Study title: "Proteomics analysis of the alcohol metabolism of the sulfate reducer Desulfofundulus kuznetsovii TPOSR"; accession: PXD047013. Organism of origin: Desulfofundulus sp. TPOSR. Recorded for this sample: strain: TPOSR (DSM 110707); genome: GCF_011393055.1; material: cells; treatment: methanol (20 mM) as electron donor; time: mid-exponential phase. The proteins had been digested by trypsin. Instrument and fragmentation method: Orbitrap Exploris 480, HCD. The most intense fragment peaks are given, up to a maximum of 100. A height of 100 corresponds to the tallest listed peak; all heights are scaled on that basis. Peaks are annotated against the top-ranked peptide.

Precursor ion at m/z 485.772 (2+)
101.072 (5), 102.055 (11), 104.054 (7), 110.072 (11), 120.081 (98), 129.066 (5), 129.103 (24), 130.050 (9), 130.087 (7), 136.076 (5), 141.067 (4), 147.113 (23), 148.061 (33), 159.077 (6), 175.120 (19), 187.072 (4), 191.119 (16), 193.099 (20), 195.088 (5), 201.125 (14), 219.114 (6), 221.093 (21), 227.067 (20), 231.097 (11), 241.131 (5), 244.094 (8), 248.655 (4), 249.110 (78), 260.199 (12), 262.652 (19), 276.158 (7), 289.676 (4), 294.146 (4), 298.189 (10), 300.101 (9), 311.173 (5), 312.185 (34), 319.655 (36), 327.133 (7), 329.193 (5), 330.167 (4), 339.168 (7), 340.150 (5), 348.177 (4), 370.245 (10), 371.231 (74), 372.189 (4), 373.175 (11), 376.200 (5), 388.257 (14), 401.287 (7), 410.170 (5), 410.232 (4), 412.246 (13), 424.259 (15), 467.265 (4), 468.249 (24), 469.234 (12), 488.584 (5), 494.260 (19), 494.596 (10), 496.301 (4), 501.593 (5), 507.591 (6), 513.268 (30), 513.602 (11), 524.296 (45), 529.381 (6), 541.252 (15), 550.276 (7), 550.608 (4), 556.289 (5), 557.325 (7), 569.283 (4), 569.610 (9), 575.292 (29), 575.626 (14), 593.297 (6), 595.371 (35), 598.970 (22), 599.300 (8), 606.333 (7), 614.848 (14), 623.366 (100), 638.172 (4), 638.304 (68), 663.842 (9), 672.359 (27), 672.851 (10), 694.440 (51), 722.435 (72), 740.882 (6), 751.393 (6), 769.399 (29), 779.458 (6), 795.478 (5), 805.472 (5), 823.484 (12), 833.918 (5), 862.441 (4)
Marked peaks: b6 = 623.37; y2 = 249.11; b7 = 722.44; a7 = 694.44; b5 = 524.30; a6 = 595.37; b6^2+ = 312.19; y1 = 148.06; y6 = 672.36; b5^2+ = 262.65; internal PQVV = 424.26; b8^2+ = 412.25; b8 = 823.48; immonium E = 102.06; y2-18 = 231.10; y1-18 = 130.05; b6-17 = 606.33; immonium Q = 101.07; b8-18 = 805.47; a5 = 496.30; y3-18 = 330.17; y3 = 348.18
Possible identities:
#1 ARAPQVVTE [0.95]
Monoisotopic mass: 969.5243 Da
Source protein: TIGR00255 family protein (SAMN02745219_00478, A0A1M6BQM2)
Neutral mass: 969.529 Da
Specificity: one end was not made by the enzyme